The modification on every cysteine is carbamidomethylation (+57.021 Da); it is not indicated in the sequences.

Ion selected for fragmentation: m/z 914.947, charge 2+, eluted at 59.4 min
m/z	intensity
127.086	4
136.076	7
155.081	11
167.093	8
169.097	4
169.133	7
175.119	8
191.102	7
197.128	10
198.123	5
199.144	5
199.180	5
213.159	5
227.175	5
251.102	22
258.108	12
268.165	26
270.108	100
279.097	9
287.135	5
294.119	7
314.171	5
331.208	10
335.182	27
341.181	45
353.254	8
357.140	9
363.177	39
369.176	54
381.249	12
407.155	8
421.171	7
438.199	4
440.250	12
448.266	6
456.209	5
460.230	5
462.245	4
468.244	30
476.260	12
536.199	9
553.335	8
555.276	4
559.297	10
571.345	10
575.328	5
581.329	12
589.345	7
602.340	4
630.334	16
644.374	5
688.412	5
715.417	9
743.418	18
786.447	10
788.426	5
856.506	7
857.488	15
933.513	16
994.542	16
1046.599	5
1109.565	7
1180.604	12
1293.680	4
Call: DYQEIADHAAAALEGVR
Reliability: confident
Also possible: none found
Molecular formula: C78H121N23O28 | Theoretical neutral mass: 1827.8751 Da | Intensity explained: 19% | Bond coverage: 12 of 16 | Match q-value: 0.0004 | Measured neutral mass: 1827.879 Da | Stretches of unproven order: D1-Y2, A12-E14, G15-V16
Fragment ions: imm(Y) 136.076, y1 175.119, a2 251.102, b2 279.097, y3 331.208, b3 407.155, b4 536.199, y6 644.374, y7 715.417, y8 786.447, y9 857.488, y10 994.542, y11 1109.565, y12 1180.604, y13 1293.680

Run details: The proteins were cleaved with trypsin. Fragmentation: HCD.